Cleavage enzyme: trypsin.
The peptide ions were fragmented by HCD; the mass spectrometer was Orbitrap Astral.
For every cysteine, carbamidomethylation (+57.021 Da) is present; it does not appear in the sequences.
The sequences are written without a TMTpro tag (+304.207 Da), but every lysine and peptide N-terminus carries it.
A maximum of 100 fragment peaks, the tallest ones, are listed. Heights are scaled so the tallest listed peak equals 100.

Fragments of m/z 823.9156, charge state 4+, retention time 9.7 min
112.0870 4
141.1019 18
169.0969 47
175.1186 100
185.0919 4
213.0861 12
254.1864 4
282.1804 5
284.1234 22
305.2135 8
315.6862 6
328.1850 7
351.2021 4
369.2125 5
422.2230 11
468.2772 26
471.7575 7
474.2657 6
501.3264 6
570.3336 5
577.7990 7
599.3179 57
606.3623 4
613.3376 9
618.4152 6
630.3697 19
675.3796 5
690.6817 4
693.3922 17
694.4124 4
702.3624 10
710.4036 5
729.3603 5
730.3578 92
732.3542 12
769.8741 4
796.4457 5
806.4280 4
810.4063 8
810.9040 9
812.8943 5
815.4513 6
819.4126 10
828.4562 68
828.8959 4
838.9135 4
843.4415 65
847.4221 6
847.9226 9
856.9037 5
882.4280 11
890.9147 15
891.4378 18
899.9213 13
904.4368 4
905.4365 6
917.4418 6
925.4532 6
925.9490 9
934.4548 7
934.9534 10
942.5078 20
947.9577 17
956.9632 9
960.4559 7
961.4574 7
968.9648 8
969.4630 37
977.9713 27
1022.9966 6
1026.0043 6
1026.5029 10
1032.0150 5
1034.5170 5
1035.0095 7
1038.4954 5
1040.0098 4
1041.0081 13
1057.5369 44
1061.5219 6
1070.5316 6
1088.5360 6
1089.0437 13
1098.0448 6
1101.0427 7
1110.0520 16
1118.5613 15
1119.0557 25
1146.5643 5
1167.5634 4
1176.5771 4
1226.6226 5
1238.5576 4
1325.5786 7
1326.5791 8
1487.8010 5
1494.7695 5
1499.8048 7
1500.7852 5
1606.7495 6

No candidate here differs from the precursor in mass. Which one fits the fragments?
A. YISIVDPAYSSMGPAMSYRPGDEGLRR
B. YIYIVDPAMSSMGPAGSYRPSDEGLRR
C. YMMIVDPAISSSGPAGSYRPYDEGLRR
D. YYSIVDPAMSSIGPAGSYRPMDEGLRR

C

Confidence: 0.99
Fragment ions: {"175.12": "y1", "730.36": "b3", "843.44": "b4", "599.32": "b2", "169.10": "int. PA", "1057.54": "b6", "969.46": "y18-NH3^2", "977.97": "y18^2", "468.28": "b1", "1119.06": "y21^2 13C", "284.12": "int. DPA", "942.51": "b5", "630.37": "y5", "141.10": "int. PA-CO", "891.44": "y7-NH3", "1110.05": "y21-NH3^2", "1118.56": "y21^2", "213.09": "int. DP", "882.43": "y16-NH3^2", "702.36": "a3", "934.95": "y17^2 13C", "819.41": "precursor-H2O^4", "1026.50": "y19-NH3^2 13C", "925.95": "y17-NH3^2", "847.92": "y15^2 13C", "810.90": "y14-NH3^2 13C", "613.34": "y5-NH3", "968.96": "y18-H2O^2", "305.21": "cleaved tag", "810.41": "y14-NH3^2", "1035.01": "y19^2 13C", "934.45": "y17^2", "328.19": "int. IVD", "1026.00": "y19-NH3^2", "847.42": "y15^2", "1061.52": "y20-NH3^2", "815.45": "a4", "315.69": "y5^2", "925.45": "y17-H2O^2", "501.33": "y4", "282.18": "int. PAI", "1494.77": "b11-H2O", "369.21": "int. PAIS", "1034.52": "y19^2", "838.91": "y15-NH3^2", "185.09": "int. DP-CO", "1167.56": "y22-NH3^2", "112.09": "imm(R-NH3)"}